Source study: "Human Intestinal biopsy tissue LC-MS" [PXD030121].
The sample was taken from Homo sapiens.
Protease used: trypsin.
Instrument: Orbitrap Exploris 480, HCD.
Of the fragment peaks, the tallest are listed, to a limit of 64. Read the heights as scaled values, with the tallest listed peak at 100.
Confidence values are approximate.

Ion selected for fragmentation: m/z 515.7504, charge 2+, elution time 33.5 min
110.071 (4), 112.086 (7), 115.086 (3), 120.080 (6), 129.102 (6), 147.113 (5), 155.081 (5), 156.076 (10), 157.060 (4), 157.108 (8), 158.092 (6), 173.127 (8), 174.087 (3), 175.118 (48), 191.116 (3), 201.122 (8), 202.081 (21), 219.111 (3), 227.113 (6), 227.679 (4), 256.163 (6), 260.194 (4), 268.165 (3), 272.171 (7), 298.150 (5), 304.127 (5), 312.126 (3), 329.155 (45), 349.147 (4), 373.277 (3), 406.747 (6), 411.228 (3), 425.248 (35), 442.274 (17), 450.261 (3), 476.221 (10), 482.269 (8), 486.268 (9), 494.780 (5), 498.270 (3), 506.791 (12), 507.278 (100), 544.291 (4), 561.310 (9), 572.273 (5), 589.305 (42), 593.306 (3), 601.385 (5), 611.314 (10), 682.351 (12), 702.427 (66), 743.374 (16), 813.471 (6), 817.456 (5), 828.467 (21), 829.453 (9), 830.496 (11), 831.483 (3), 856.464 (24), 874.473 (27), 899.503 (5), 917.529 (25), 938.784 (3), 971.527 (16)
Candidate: SNFAEALAAH (90%)
Chemical formula: C45H67N13O15
Theoretical neutral mass: 1029.4880 Da
Intensity explained: 12%
Bonds covered: 8 of 9
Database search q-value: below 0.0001
Protein match: Protein disulfide-isomerase (P4HB, P07237)
Taxon: Homo sapiens
Cleavage: one end was not made by the enzyme
Residues the ladder does not order: S1-N2
Labelled peaks:
110.071 4 immonium H
112.086 7 none
115.086 3 none
120.080 6 immonium F
129.102 6 none
147.113 5 none
155.081 5 none
156.076 10 y1+
157.060 4 none
157.108 8 none
158.092 6 none
173.127 8 none
174.087 3 a2+
175.118 48 none
191.116 3 none
201.122 8 none
202.081 21 b2+
219.111 3 none
227.113 6 y2+
227.679 4 none
256.163 6 none
260.194 4 none
268.165 3 none
272.171 7 none
298.150 5 y3+
304.127 5 none
312.126 3 none
329.155 45 none
349.147 4 b3+
373.277 3 none
406.747 6 none
411.228 3 y4+
425.248 35 none
442.274 17 none
450.261 3 none
476.221 10 none
482.269 8 y5+
486.268 9 none
494.780 5 none
498.270 3 none
506.791 12 none
507.278 100 none
544.291 4 none
561.310 9 none
572.273 5 none
589.305 42 none
593.306 3 y6-H2O+
601.385 5 none
611.314 10 y6+
682.351 12 y7+
702.427 66 none
743.374 16 none
813.471 6 none
817.456 5 none
828.467 21 none
829.453 9 none
830.496 11 none
831.483 3 none
856.464 24 none
874.473 27 none
899.503 5 none
917.529 25 none
938.784 3 none
971.527 16 none